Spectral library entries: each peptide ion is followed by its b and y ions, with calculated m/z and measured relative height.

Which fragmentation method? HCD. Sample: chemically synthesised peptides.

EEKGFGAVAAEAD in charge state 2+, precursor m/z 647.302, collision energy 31
134.045	63	y1
205.082	100	y2
259.092	5	b2
334.124	16	y3
360.172	3	b7++
405.162	8	y4
409.706	40	b8++
444.209	4	b4
445.224	71	b9++
476.199	8	y5
480.743	20	b10++
545.264	11	b11++
575.267	3	y6
591.277	12	b5
648.299	4	b6
719.336	31	b7
818.404	40	b8
889.441	42	b9
960.479	39	b10
1035.510	6	y11
1089.521	28	b11

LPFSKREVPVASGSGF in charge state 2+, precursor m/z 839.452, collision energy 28
166.086	20	y1
211.144	20	b2
223.108	30	y2
310.140	17	y3
358.213	7	b3
367.161	11	y4
445.245	4	b4
454.193	33	y5
479.279	8	b8++
525.230	38	y6
527.806	9	b9++
573.340	5	b5
577.340	20	b10++
612.859	40	b11++
624.299	3	y7
656.375	37	b12++
660.849	4	y13++
684.885	37	b13++
721.352	85	y8
728.401	67	b14++
729.441	6	b6
734.383	9	y14++
756.912	45	b15++
782.910	54	y15++
820.420	4	y9
858.483	15	b7
957.552	100	b8
1054.604	5	b9
1105.564	9	y11
1153.673	41	b10
1224.710	47	b11
1233.659	4	y12
1311.742	12	b12
1320.691	11	y13
1368.763	10	b13
1455.795	3	b14
1467.759	12	y14
1512.817	2	b15
1564.812	2	y15

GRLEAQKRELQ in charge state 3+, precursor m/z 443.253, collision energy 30
147.076	100	y1
214.130	7	b2
228.632	7	b4++
260.160	7	y2
264.150	10	b5++
327.214	7	b3
337.203	7	y5++
401.233	3	y6++
436.751	14	y7++
456.257	59	b4
470.278	17	b8++
527.294	41	b5
534.799	72	b9++
545.304	21	y4
557.814	10	y9++
591.341	97	b10++
655.352	17	b6
673.399	24	y5
801.458	7	y6

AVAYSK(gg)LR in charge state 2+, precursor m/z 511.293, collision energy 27
171.113	39	b2
175.119	9	y1
242.150	22	b3
288.203	5	y2
390.722	10	y5++
426.240	15	y6++
475.775	4	y7++
530.341	8	y3
617.373	49	y4
780.436	47	y5
851.473	100	y6

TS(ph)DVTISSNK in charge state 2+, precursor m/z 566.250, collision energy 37
147.113	16	y1
261.156	27	y2
269.053	5	b2
348.188	30	y3
384.080	2	b3
435.220	91	y4
548.304	50	y5
649.352	100	y6
748.420	23	y7
863.447	6	y8

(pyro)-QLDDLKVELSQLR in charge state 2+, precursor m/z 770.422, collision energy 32
175.119	11	y1
225.123	6	b2
288.203	4	y2
340.150	10	b3
416.262	5	y3
455.177	66	b4
486.795	28	y8++
503.294	21	y4
543.338	34	y9++
568.261	11	b5
600.851	7	y10++
616.378	29	y5
658.364	4	y11++
696.356	3	b6
745.420	77	y6
795.425	18	b7
844.489	100	y7
924.467	6	b8
972.584	40	y8
1037.551	2	b9
1085.668	4	y9

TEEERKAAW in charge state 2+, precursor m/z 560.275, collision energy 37
205.097	79	y1
231.098	43	b2
276.134	37	y2
347.171	2	y3
360.140	5	b3
380.709	4	y6++
387.193	3	b6++
422.712	24	b7++
445.230	10	y7++
458.230	17	b8++
475.266	5	y4
489.183	1	b4
509.751	12	y8++
631.367	16	y5
645.284	8	b5
760.410	30	y6
773.379	26	b6
844.416	37	b7
889.453	100	y7
915.453	40	b8
1018.495	18	y8

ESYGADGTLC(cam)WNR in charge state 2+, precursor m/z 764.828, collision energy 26
175.119	12	y1
217.082	11	b2
289.162	22	y2
380.145	5	b3
437.167	7	b4
475.241	25	y3
508.204	8	b5
511.230	3	y8++
546.748	4	y9++
575.259	6	y10++
623.231	3	b6
635.272	47	y4
656.791	42	y11++
700.307	4	y12++
748.356	41	y5
781.300	3	b8
849.404	20	y6
894.384	3	b9
906.425	66	y7
1021.452	100	y8
1092.489	32	y9
1149.511	67	y10
1312.574	8	y11

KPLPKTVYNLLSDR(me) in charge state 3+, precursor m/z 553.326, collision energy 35
189.135	41	y1
226.155	47	b2
304.162	4	y2
339.239	23	b3
391.194	60	y3
436.292	3	b4
464.287	3	b8++
504.278	100	y4
521.308	3	b9++
564.387	6	b5
577.850	1	b10++
611.843	10	y10++
617.362	48	y5
660.370	39	y11++
665.434	3	b6
716.912	5	y12++
731.405	49	y6
764.503	8	b7
765.438	7	y13++
894.468	45	y7
927.566	6	b8
993.536	16	y8
1041.609	6	b9
1094.584	33	y9
1154.693	1	b10
1222.679	6	y10
1319.732	13	y11

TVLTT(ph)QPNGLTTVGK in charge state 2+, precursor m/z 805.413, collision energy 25
147.113	12	y1
201.123	25	b2
204.134	25	y2
303.203	9	y3
314.207	14	b3
404.250	7	y4
415.255	12	b4
505.298	11	y5
648.813	5	y12++
675.404	8	y7
705.355	51	y13++
724.328	10	b6
886.499	100	y9
1014.558	10	y10
1195.572	11	y11
1296.620	14	y12
1409.704	6	y13